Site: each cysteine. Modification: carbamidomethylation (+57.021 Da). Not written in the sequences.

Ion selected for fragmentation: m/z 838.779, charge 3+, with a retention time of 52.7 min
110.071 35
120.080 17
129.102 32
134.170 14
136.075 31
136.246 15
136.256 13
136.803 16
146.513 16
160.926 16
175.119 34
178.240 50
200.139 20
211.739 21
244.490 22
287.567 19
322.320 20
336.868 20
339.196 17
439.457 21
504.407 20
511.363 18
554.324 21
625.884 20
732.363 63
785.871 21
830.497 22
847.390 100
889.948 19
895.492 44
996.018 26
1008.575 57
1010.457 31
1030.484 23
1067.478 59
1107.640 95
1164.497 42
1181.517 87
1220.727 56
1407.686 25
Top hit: ITIDTTHLLVLINGYDGNEASVR
Certainty: 0.90
Also possible: -
Formula: C110H180N30O37 | Bond coverage: 10 of 22
Explained peaks:
mz,ion
110.071,Imm-H
136.075,Imm-Y
175.119,y1
554.324,b10^2
732.363,y7
847.390,y8
895.492,b8
1008.575,b9
1010.457,y9
1067.478,y10
1107.640,b10
1164.497,y11-NH3
1181.517,y11
1220.727,b11
1407.686,y13

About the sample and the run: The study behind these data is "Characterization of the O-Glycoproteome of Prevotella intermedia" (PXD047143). The sample under study is from Prevotella intermedia ATCC 25611 = DSM 20706. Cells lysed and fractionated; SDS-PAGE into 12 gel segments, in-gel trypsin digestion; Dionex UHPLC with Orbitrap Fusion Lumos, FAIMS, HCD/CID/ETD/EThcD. Recorded for this sample: strain: ATCC 25611. Protein digestion was performed with trypsin. Run on Orbitrap Fusion Lumos, fragmented with HCD.